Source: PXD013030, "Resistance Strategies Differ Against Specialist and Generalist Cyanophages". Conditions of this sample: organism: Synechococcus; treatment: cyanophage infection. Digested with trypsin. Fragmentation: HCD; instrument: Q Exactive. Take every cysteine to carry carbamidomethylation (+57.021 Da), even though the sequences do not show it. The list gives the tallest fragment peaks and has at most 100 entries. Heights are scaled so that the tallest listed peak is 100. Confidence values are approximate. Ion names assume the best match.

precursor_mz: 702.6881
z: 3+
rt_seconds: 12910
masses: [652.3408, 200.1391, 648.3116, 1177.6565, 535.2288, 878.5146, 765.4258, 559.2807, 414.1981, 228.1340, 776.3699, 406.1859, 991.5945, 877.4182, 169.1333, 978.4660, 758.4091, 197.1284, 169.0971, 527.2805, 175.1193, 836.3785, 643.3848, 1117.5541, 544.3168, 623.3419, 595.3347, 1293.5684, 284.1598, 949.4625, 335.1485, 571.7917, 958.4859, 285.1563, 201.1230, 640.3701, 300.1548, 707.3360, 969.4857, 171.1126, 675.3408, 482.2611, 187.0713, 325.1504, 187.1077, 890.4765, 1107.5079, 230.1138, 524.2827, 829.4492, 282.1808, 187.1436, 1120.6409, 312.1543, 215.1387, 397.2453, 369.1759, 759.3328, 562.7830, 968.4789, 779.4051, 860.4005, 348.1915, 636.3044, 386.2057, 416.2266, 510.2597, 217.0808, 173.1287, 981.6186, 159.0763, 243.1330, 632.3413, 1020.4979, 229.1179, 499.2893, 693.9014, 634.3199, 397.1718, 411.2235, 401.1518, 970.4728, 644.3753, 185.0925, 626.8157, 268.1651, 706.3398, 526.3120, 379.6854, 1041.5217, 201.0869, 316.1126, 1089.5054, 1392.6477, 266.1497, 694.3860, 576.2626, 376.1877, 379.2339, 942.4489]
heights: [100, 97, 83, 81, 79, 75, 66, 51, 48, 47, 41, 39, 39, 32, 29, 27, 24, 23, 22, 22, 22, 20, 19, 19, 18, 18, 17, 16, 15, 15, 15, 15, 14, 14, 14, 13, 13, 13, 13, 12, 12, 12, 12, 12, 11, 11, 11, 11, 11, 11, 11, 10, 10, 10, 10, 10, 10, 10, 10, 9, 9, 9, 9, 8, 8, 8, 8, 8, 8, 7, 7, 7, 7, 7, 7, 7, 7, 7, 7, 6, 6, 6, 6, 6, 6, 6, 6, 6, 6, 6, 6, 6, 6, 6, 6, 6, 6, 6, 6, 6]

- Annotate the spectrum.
  175.1193 (y(1)); 335.1485 (y(2)); 406.1859 (y(3)); 535.2288 (y(4)); 648.3116 (y(5)); 776.3699 (y(6)); 877.4182 (y(7)); 978.4660 (y(8)); 1107.5079 (y(9)); 1293.5684 (y(11)); 1392.6477 (y(12)); 968.4789 (y(17)^2+); 171.1126 (b(2)); 268.1651 (b(3)); 379.6854 (y(6)-H2O^2+); 1089.5054 (y(9)-H2O); 266.1497 (int(PVS-H2O)); 284.1598 (int(PVS)); 316.1126 (int(DAE)); 348.1915 (int(SLF)); 397.2453 (int(IPVS)); 643.3848 (int(PVSLFV))

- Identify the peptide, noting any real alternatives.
  GIPVSLFVDAETTQLEACR - very high

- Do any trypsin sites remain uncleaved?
  No.